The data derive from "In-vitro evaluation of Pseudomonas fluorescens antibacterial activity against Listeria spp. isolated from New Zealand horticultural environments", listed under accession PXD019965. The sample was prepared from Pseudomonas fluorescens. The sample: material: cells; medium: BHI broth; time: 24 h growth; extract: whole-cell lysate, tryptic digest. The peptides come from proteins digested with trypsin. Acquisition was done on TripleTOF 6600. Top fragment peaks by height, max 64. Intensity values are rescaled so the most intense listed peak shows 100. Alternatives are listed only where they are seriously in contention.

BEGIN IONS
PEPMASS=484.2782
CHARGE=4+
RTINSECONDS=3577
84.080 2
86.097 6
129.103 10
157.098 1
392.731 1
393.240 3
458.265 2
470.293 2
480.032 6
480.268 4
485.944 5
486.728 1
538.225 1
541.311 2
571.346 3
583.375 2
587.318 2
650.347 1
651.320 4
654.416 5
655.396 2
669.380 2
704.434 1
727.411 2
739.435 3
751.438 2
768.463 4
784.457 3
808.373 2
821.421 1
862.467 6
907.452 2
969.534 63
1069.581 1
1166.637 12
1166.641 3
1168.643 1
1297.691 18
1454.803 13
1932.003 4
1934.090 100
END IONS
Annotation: 1934.090 (p) | 480.032 (p-NH3 4+) | 86.097 (immonium L/I) | 654.416 (b6) | 768.463 (b7) | 1166.641 (y11) | 739.435 (y7) | 571.346 (y5) | 583.375 (b5) | 470.293 (b4) | 84.080 (immonium K-NH3) | 751.438 (b7-NH3) | 1069.581 (y10)
Proposed peptides:
1. VKELIANPSDKPAPDVKI (confidence 0.90)
Elemental formula: C87H148N22O27
Calculated mass: 1933.0884 Da
Precursor mass error: -2.4 ppm
Bond coverage: 7 of 17
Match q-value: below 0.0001
Stretches of unproven order: V1-L4, S9-K11, P12-A13, P14-I18